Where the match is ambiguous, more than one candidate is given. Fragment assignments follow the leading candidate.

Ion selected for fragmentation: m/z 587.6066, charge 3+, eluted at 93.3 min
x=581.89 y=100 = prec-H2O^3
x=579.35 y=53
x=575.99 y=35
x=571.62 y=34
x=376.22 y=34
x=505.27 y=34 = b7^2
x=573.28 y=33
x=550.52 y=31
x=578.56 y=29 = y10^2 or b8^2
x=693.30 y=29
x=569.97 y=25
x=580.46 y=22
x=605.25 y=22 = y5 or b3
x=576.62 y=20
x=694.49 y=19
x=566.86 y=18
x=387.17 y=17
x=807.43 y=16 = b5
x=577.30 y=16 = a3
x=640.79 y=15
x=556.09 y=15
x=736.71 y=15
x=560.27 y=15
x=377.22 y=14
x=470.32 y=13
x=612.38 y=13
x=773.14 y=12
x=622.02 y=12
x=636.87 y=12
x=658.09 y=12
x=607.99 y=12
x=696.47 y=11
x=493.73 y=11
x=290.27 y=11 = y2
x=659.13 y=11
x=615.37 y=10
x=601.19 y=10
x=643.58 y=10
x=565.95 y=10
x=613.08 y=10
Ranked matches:
* [TMT6plex]-DFLSDMAM[Oxidation]SEVDR (0.75)
* [TMT6plex]-DFLSDM[Oxidation]AMSEVDR (0.15)
Observed mass: 1759.798 Da

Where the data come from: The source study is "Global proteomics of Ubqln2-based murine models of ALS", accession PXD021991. Species listed for the study: Homo sapiens and Mus musculus. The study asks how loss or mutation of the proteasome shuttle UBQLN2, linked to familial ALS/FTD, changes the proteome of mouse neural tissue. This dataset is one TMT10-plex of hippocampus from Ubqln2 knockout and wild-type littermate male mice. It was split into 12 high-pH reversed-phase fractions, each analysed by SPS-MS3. Recorded for this sample: material: hippocampus; tmt channels: Ubqln2 knockout and wild type littermates mixed; method: TMT10-plex SPS-MS3, Orbitrap Fusion; fraction: 2. enzyme=trypsin. Fragment ions were generated by CID. Fragment m/z values are accurate only to about 0.5.